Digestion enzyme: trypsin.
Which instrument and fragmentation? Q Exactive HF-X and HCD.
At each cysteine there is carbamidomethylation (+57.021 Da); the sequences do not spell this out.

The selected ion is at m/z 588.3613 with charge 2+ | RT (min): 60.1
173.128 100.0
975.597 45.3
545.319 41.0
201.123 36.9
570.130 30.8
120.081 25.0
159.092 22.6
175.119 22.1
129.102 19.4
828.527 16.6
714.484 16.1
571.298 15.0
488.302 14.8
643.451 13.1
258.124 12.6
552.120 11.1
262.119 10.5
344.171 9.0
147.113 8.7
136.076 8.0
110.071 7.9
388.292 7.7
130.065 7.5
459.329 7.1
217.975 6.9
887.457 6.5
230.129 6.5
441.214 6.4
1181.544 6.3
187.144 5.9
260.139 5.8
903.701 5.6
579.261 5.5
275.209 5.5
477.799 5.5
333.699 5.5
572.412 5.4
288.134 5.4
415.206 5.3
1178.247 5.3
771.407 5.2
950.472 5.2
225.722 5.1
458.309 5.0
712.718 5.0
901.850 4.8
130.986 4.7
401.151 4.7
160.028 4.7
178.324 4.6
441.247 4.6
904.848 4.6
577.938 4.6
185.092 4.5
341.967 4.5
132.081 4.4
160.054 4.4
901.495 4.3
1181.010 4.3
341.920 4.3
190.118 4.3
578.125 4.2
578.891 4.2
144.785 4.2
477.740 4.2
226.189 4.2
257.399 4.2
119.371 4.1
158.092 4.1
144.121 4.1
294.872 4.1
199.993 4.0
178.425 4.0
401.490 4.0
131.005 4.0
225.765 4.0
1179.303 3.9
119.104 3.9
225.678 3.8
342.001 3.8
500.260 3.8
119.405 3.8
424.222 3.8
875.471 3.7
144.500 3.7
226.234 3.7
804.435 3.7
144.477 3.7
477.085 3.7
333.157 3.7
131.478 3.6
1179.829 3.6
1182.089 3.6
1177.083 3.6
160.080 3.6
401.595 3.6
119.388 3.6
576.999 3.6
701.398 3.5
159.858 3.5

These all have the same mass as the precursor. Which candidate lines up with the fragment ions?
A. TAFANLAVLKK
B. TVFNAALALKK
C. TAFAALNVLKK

It is B, TVFNAALALKK. Matched b and y ions per candidate: 3 for A, 11 for B and 4 for C.

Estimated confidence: secure, 99%
Fragment annotation: F immonium = 120.081 | y1-H2O = 129.102 | y1 = 147.113 | a2 = 173.128 | b2 = 201.123 | y2 = 275.209 | FNA internal = 333.157 | y3 = 388.292 | y4 = 459.329 | y9^2 = 488.302 | y5 = 572.412 | y6 = 643.451 | y7 = 714.484 | b8-NH3 = 771.407 | y8 = 828.527 | y9 = 975.597